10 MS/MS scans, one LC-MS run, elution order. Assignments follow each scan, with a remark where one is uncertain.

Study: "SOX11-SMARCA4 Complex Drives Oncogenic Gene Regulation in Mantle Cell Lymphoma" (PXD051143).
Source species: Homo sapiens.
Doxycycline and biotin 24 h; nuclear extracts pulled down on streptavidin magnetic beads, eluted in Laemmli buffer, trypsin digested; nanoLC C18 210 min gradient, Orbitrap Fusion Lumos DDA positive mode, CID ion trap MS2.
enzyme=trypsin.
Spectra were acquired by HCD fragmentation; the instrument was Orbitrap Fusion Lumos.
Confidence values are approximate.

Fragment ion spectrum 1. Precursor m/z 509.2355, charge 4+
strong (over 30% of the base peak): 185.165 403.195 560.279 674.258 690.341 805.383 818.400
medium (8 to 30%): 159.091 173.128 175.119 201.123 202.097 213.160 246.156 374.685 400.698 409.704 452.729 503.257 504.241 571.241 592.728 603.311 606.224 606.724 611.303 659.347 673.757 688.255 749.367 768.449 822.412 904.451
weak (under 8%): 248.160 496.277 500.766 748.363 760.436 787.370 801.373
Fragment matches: nothing assigned
Proposed peptide: unidentified

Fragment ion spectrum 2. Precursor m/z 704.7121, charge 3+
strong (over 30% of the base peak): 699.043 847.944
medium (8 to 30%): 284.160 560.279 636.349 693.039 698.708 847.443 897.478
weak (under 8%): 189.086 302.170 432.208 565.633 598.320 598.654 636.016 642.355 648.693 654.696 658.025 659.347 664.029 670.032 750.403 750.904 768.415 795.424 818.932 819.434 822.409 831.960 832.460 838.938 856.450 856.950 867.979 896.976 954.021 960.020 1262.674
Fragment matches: 1262.674 y12, 832.460 b15²⁺, 432.208 y4-NH3, 698.708 precursor-H2O³⁺, 699.043 precursor-NH3³⁺
Proposed peptide: PRLEKPETQSSPITVQSSK (long shot, 15%); or YW(+15.99)VERAAKLFPGSPAIYK (long shot, 15%); or YWVERAAKLFP(+15.99)GSPAIYK (long shot, 10%)

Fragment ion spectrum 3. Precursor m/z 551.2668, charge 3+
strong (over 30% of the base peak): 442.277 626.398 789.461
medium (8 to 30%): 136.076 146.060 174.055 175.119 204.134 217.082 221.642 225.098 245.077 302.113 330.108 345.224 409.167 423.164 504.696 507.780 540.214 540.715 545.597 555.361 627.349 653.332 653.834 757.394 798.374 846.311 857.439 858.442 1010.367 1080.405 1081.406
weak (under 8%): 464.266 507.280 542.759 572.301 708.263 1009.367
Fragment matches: 175.119 y1, 345.224 y3, 442.277 y4, 221.642 y4²⁺, 555.361 y5, 626.398 y6, 789.461 y7, 507.280 y9²⁺, 653.332 y11²⁺, 330.108 b2-NH3, 708.263 b5-H2O, 846.311 b6-NH3, 423.164 b6-H2O²⁺, 1009.367 b7-NH3, 504.696 b7-H2O²⁺, 1080.405 b8-NH3, 540.214 b8-H2O²⁺, 217.082 internal-ES, 225.098 internal-SH, 136.076 immonium Y, 540.715 b8-H2O²⁺ iso1, 653.834 y11²⁺ iso1, 1010.367 b7-NH3 iso1, 1081.406 b8-NH3 iso1
Proposed peptide: QW(+31.99)YESHYALPLGR (very likely, 90%)
Molecular formula: C76H106N20O22
Error: -0.3 ppm
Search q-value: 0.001
Species: Homo sapiens

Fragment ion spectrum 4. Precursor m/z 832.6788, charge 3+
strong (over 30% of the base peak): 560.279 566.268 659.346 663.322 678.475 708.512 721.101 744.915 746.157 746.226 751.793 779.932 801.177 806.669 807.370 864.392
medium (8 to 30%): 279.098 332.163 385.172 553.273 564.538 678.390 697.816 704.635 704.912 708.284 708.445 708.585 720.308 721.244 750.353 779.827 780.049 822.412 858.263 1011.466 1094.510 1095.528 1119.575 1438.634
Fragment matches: 566.268 y6, 663.322 y7, 332.163 y7²⁺, 750.353 y8, 807.370 y9, 864.392 y10, 1011.466 y11
Proposed peptide: GFGDGYN(+0.98)GYGGGPGGGNFGGSPGYGGGR (long shot, 35%); or GFGDGYNGYGGGPGGGN(+0.98)FGGSPGYGGGR (long shot, 25%)
The fragments leave the site open.

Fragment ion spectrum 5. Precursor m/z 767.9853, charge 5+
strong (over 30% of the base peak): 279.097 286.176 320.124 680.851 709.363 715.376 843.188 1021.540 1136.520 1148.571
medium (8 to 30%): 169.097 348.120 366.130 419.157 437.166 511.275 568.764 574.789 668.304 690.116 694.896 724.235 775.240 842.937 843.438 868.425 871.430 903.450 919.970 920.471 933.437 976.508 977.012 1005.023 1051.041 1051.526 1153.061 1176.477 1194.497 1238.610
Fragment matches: 1021.540 y9, 511.275 y9²⁺, 680.851 y13²⁺, 709.363 y14²⁺, 320.124 b3, 1051.526 b20²⁺, 1238.610 b24²⁺
Proposed peptide: GDFFPPERPQQ(+0.98)LPHGLGGIGM(+15.99)GLGPGGQPIDANHLNK (long shot, 25%); or GDFFPPERPQ(+0.98)QLPHGLGGIGM(+15.99)GLGPGGQPIDANHLNK (long shot, 20%)
The fragments leave the site open.

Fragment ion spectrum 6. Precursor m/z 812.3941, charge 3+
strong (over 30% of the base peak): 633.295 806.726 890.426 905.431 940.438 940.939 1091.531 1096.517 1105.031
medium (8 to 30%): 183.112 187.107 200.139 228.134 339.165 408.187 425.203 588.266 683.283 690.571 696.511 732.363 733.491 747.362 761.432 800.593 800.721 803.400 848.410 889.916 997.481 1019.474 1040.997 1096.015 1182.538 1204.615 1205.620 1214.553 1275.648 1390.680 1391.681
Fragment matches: 747.362 y6, 848.410 y7, 905.431 y8, 1091.531 y9, 1204.615 y10, 1275.648 y11, 1390.680 y12, 889.916 y15²⁺, 940.438 y16²⁺, 228.134 b2, 1096.015 y19-NH3²⁺, 339.165 b3-NH3, 200.139 a2, 806.726 precursor-NH3³⁺, 940.939 y16²⁺ iso1, 1096.517 y19-NH3²⁺ iso1, 1205.620 y10 iso1, 1391.681 y12 iso1
Proposed peptide: QVQSLTC(+57.02)EVDALK(+58.01)GTNESLER (likely, 75%)

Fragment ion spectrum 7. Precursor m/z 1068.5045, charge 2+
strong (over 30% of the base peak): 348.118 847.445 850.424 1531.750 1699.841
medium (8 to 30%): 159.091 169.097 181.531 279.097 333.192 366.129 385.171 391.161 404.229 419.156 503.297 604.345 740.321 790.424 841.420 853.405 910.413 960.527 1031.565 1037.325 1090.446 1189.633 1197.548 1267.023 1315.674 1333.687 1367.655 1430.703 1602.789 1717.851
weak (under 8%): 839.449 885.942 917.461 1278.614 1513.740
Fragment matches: nothing assigned
Proposed peptide: unassigned

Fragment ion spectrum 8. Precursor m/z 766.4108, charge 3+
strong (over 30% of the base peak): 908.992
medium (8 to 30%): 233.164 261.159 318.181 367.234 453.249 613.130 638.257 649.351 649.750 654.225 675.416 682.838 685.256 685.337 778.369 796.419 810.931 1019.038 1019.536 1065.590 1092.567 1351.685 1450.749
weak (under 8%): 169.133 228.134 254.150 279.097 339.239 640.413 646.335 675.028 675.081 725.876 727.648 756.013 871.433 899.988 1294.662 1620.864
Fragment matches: 649.351 y6, 796.419 y7, 1065.590 y10, 1294.662 y12, 1351.685 y13, 1450.749 y14, 725.876 y14²⁺, 1620.864 y16, 810.931 y16²⁺, 908.992 y18²⁺, 1019.038 y20²⁺, 1092.567 y21²⁺, 261.159 b2, 318.181 b3, 899.988 y18-H2O²⁺, 233.164 a2, 254.150 internal-PVG, 367.234 internal-PVGI, 1019.536 y20²⁺ iso1
Proposed peptide: IFGYPVGIVGNN(+0.98)GVLFSESAKK (likely, 80%); or IFGYPVGIVGN(+0.98)NGVLFSESAKK (long shot, 15%)
The fragments leave the site open.
Species: Homo sapiens

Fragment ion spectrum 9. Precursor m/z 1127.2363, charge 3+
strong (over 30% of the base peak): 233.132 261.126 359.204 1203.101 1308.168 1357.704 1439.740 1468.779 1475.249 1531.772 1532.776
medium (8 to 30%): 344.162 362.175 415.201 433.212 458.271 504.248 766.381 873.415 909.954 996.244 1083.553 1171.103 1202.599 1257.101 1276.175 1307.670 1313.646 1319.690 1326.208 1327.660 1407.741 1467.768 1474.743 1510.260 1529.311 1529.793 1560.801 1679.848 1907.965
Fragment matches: 359.204 y3, 458.271 y4, 1319.690 y12, 1531.772 y14, 1202.599 y21²⁺, 1307.670 y23²⁺, 261.126 b2, 362.175 b3, 433.212 b4, 504.248 b5, 766.381 b7, 1474.743 b13, 344.162 b3-H2O, 415.201 b4-H2O, 233.132 a2, 1203.101 y21²⁺ iso1, 1532.776 y14 iso1
Proposed peptide: M(+15.99)ITAAYVPLPTYHNLFPDSM(+15.99)TATQLLVPSR (toss-up, 40%)

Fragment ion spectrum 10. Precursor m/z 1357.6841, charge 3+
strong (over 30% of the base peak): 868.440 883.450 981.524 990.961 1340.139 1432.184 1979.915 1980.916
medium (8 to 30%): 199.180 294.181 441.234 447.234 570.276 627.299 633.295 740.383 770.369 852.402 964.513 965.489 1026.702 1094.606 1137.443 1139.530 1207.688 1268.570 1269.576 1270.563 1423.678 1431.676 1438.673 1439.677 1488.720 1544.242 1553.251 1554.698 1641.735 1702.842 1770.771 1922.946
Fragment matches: 447.234 y3, 852.402 y6, 965.489 y7, 1553.251 y27²⁺, 1702.842 y30²⁺, 1922.946 y34²⁺, 1094.606 b10, 1207.688 b11, 1423.678 y25-H2O²⁺, 1544.242 y27-H2O²⁺, 199.180 a2
Proposed peptide: IIPTLEEGLQLPSPTATSQLP(+15.99)LESDAVEC(+57.02)LNYQHYK (long shot, 10%); or IIPTLEEGLQLP(+15.99)SPTATSQLPLESDAVEC(+57.02)LNYQHYK (long shot, 10%); or IIPTLEEGLQLPSP(+15.99)TATSQLPLESDAVEC(+57.02)LNYQHYK (long shot, 10%)
The fragments leave the site open.